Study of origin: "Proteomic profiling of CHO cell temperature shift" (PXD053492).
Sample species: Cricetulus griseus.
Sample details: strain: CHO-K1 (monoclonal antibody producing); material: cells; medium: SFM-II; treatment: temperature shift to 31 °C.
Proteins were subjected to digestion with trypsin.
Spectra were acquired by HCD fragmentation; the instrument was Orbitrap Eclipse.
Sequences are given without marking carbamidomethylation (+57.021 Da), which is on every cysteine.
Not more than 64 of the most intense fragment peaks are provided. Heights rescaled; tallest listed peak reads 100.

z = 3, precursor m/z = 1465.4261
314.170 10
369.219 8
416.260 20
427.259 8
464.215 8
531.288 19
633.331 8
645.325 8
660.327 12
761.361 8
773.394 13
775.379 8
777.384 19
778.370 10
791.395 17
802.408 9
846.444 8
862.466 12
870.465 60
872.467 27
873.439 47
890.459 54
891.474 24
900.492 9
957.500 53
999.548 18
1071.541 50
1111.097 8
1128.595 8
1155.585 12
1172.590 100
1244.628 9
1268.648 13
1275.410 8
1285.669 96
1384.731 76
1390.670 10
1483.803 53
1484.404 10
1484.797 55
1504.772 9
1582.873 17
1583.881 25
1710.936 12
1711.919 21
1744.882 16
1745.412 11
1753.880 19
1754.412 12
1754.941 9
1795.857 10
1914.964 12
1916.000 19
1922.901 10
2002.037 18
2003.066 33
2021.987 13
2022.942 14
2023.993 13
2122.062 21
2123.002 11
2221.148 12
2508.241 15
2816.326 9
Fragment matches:
- y3, 416.26
- y4, 531.29
- y5, 660.33
- y7, 870.47
- y8, 957.50
- y9, 1071.54
- y10, 1172.59
- y11, 1285.67
- y12, 1384.73
- y13, 1483.80
- y14, 1582.87
- y15, 1710.94
- y18, 2002.04
- b3, 314.17
- b4, 427.26
- b7, 791.40
- b8, 890.46
- y11-NH3, 1268.65
- y22-H2O^2, 1244.63
- b8-NH3, 873.44
- b14-H2O, 1504.77
- a8, 862.47
- internal NSYV, 464.22
- y13 M+1, 1484.80
- y14 M+1, 1583.88
Best hit: LAELNSYVPVTAYTGPLVEDFLSGFQVVVLTNSPLEDQLR
Match probability: 0.90
PTMs: none | Chemical formula: C201H313N47O63 | Calculated monoisotopic mass: 4393.2733 Da | Error: -3.8 ppm | Bonds covered: 17 of 39 | Protein: Ubiquitin-like modifier-activating enzyme 1 (Uba1, G3IBG3) | Organism: Cricetulus griseus